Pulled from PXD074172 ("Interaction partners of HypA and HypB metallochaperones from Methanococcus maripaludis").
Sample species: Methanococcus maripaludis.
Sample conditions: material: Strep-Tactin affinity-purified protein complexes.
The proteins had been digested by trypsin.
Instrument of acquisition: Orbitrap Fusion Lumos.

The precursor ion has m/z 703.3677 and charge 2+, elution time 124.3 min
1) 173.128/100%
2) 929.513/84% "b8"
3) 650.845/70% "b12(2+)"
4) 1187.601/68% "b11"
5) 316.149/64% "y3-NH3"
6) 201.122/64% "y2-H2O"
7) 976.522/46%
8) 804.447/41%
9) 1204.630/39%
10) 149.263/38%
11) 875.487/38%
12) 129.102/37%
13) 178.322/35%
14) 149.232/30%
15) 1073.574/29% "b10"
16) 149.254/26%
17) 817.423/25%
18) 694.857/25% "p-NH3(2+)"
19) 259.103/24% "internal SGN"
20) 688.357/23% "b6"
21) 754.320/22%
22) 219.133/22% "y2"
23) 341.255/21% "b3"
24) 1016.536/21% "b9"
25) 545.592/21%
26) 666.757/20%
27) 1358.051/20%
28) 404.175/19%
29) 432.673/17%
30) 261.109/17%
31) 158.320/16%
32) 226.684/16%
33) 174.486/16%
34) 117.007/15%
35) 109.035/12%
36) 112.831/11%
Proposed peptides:
1) KIVAM[+15.9949]EQISGNLS [very strong]
PTMs: oxidation on M5; Theoretical neutral mass: 1404.7283 Da; Explained intensity: 43%; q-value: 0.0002; Measured neutral mass: 1404.721 Da; Stretches of unproven order: K1-V3, A4-E6, Q7-I8